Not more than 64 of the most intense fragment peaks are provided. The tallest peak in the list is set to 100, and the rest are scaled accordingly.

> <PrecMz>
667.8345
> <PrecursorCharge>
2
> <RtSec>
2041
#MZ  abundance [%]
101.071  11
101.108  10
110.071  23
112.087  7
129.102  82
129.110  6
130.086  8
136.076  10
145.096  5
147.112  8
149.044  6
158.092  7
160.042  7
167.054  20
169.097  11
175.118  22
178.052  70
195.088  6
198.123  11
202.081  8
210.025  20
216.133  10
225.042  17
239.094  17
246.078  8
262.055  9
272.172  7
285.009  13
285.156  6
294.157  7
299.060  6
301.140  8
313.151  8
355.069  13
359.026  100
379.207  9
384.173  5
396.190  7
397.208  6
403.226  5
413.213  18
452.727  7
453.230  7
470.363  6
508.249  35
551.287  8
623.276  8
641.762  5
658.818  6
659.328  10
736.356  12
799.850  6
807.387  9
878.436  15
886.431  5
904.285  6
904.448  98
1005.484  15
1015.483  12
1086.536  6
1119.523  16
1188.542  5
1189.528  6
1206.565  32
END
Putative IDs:
  KSNTPALDEFGR (prob. 99%)
Calculated monoisotopic mass: 1333.6626 Da
Precursor error: -6.1 ppm
Explained intensity: 38%
Backbone bonds with an ion: 10 of 11
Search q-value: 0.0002
Source protein: Negative regulator of genetic competence ClpC/MecB (clpC, A0A0K2GD33)
Location: 154-165
Order taken from the database: F10-G11
Peak assignments:
101.108 → a1
112.087 → immonium R-17
158.092 → y1-17
175.118 → y1
198.123 → b2-18
216.133 → b2
313.151 → b3-17
379.207 → y3
397.208 → internal-PALD
413.213 → b4-18
452.727 → y8^2
453.230 → y8^2 13C
508.249 → y4
623.276 → y5
659.328 → parent-17^2
736.356 → y6
807.387 → y7
886.431 → y8-18
904.448 → y8
1005.484 → y9
1119.523 → y10
1188.542 → y11-18
1189.528 → y11-17
1206.565 → y11

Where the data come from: Origin (species): Nitrospira moscoviensis. Experimental condition: run type: fraction series; strain: M-1; genome: NZ_CP011801.1; material: cells; medium: NOB mineral salts medium with nitrite; setting: membrane bioreactor, steady state; extract: soluble protein fraction, high pH reversed-phase fractionated; fraction: high pH fraction 3. Protease: trypsin. Instrument: Q Exactive.